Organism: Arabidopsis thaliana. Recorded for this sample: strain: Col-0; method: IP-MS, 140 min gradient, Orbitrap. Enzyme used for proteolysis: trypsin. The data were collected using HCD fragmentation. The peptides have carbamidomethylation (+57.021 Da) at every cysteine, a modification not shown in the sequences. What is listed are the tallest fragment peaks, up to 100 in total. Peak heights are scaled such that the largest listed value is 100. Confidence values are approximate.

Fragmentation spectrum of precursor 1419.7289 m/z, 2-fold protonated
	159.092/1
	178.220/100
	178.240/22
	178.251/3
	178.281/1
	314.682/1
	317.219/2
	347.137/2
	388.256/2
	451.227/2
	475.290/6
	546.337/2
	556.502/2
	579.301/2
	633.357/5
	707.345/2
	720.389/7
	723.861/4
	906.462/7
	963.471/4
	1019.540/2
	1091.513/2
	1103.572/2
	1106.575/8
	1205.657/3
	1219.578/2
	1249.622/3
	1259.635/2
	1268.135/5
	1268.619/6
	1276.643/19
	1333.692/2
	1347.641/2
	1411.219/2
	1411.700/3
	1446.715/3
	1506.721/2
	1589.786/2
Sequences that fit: {"SAKPPQQQQQQQQQVSLWSSASAAVK": "90%"}
PTMs: none | Formula: C121H196N38O41 | Precursor mass error: +0.4 ppm | Explained intensity: 32% | Measured neutral mass: 2837.443 Da | Peptide ends: one end was not made by the enzyme | Residues whose order the peaks leave open: S1-K3, P4-Q11, S20-A21, A24-K26
Peak identities: y3 317.219 | y4 388.256 | y5 475.290 | y7 633.357 | y8 720.389 | y9 906.462 | y10 1019.540 | y11 1106.575 | y12 1205.657 | y13 1333.692 | y23²⁺ 1276.643 | b11 1249.622 | b19²⁺ 1103.572 | y23-NH3²⁺ 1268.135 | precursor-NH3²⁺ 1411.219 | internal-PPQQ 451.227 | internal-PPQQQQ 707.345 | W immonium 159.092